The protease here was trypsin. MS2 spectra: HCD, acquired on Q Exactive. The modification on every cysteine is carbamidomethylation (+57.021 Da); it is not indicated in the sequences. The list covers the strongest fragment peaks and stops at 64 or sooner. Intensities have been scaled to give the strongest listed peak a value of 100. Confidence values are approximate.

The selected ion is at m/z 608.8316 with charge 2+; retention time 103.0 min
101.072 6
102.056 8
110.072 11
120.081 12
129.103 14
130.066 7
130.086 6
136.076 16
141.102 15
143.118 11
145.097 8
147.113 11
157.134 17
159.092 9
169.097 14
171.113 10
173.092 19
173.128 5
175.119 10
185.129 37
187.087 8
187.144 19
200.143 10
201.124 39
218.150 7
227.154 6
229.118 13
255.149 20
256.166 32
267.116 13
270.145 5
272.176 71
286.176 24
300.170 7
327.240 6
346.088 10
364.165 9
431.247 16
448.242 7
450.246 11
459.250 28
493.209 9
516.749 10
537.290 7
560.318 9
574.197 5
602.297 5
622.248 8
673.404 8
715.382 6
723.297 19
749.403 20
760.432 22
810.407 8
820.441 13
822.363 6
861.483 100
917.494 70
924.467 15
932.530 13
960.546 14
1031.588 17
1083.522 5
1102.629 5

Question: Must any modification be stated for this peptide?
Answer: None.

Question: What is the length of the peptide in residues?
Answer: Peptide length = 11 residues.

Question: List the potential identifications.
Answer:
- WIPATSITEAK, probability 0.99

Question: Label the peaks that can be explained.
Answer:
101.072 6 n/a
102.056 8 imm. E
110.072 11 n/a
120.081 12 n/a
129.103 14 y1-H2O
130.066 7 n/a
130.086 6 y1-NH3
136.076 16 n/a
141.102 15 n/a
143.118 11 n/a
145.097 8 n/a
147.113 11 y1
157.134 17 n/a
159.092 9 imm. W
169.097 14 n/a
171.113 10 n/a
173.092 19 n/a
173.128 5 n/a
175.119 10 n/a
185.129 37 n/a
187.087 8 n/a
187.144 19 n/a
200.143 10 n/a
201.124 39 y2-NH3
218.150 7 y2
227.154 6 n/a
229.118 13 n/a
255.149 20 n/a
256.166 32 n/a
267.116 13 n/a
270.145 5 int. PAT
272.176 71 a2
286.176 24 n/a
300.170 7 b2
327.240 6 n/a
346.088 10 n/a
364.165 9 n/a
431.247 16 n/a
448.242 7 y4
450.246 11 b4-H2O
459.250 28 y9 2+
493.209 9 n/a
516.749 10 n/a
537.290 7 n/a
560.318 9 n/a
574.197 5 n/a
602.297 5 n/a
622.248 8 n/a
673.404 8 n/a
715.382 6 n/a
723.297 19 n/a
749.403 20 y7
760.432 22 n/a
810.407 8 n/a
820.441 13 y8
822.363 6 n/a
861.483 100 n/a
917.494 70 y9
924.467 15 n/a
932.530 13 n/a
960.546 14 n/a
1031.588 17 n/a
1083.522 5 n/a
1102.629 5 n/a

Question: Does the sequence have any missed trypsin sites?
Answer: Zero.

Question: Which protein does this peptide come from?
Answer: Programmed cell death protein 4 (PDCD4, Q98TX3, Gallus gallus), residues 43 to 53.

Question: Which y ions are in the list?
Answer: y1, y2, y4, y7, y8 and y9.